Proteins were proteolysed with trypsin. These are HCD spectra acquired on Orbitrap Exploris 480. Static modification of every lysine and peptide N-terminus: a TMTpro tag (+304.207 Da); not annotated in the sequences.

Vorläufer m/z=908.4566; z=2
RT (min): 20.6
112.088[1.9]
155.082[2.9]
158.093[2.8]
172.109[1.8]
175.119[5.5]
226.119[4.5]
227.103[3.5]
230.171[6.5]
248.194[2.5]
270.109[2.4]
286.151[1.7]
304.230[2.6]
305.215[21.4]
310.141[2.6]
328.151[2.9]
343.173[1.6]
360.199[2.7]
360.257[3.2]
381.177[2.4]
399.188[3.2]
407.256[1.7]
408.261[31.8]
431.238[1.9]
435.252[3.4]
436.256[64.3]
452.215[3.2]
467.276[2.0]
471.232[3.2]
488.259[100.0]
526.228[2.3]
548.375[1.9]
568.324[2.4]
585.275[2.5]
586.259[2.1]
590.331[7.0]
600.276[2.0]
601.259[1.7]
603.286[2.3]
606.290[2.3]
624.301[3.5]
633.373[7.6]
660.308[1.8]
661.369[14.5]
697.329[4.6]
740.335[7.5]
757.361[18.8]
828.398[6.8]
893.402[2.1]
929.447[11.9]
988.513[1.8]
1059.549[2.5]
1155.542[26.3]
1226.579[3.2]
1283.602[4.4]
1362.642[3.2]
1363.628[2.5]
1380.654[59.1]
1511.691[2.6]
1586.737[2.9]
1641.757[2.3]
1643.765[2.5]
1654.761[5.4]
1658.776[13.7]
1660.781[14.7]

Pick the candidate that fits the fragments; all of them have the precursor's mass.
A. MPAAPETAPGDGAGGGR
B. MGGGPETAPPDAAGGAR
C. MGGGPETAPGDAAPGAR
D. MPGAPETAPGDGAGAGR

Option D. Ion types: b and y; matched: 5 for A, 6 for B, 4 for C and 18 for D.

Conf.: secure, 99%
Ion assignments:
- immonium R-NH3, 112.09
- internal PG, 155.08
- y1-NH3+, 158.09
- y1+, 175.12
- internal PGA, 226.12
- internal PE, 227.10
- internal PGD, 270.11
- y3-NH3+, 286.15
- tag ion, 305.22
- internal PET-H2O, 310.14
- internal PET, 328.15
- y4-NH3+, 343.17
- y4+, 360.20
- internal APET, 399.19
- a1+, 408.26
- y5+, 431.24
- b1+, 436.26
- internal PGAPE, 452.22
- y6-NH3+, 471.23
- y6+, 488.26
- y7-H2O+, 585.28
- y7-NH3+, 586.26
- b3+, 590.33
- y7+, 603.29
- a4+, 633.37
- y8+, 660.31
- b4+, 661.37
- y9-NH3+, 740.34
- y9+, 757.36
- y10+, 828.40
- y11+, 929.45
- b7+, 988.51
- b8+, 1059.55
- y13+, 1155.54
- y14+, 1226.58
- y15+, 1283.60
- y16-H2O+, 1362.64
- y16-NH3+, 1363.63
- y16+, 1380.65